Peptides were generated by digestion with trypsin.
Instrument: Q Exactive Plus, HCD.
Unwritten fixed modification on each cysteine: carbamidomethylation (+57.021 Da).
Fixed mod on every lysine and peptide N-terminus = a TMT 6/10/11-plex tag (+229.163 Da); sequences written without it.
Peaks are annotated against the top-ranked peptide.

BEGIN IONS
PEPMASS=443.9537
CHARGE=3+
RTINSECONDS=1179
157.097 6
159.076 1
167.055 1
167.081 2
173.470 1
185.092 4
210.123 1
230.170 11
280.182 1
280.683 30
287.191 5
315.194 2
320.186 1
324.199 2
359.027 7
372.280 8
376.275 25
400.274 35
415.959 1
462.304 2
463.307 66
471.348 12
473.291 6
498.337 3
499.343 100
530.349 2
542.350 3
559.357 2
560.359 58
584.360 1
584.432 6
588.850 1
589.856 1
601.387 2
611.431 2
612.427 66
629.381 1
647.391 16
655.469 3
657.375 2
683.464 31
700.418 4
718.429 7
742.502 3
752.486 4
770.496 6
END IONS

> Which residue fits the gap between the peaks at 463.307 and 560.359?
A difference of 97.052 is observed; it matches proline (P), residue mass 97.053.

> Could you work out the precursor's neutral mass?
Multiplying (m/z − 1.00728) by 3 gives a neutral mass of 1328.839 Da.

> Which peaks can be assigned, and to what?
y1 +K at 376.275, y2 +S at 463.307, y3 +P at 560.359, y3^2 at 280.683, y4 +S at 647.391, y4^2 at 324.199, y5 +A at 718.429, b1 +G at 287.191, b2 +L at 400.274, b3 +V at 499.343, b4 +I at 612.427, b5 +A at 683.464, b6 +S at 770.496, y3-H2O at 542.350, y4-H2O at 629.381, y4-H2O^2 at 315.194, y5-H2O at 700.418, b6-H2O at 752.486, a2 at 372.280, a3 at 471.348, a4 at 584.432, a5 at 655.469, a6 at 742.502, int(SP-CO) at 157.097, int(AS) at 159.076, int(SP-H2O) at 167.081, int(SP) at 185.092, cleaved tag at 230.170

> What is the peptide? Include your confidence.
* GLVIASPSK (confidence 99%)

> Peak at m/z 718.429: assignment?
The peak at m/z 718.429 is y5: the last 5 residues (ASPSK), charge 1+.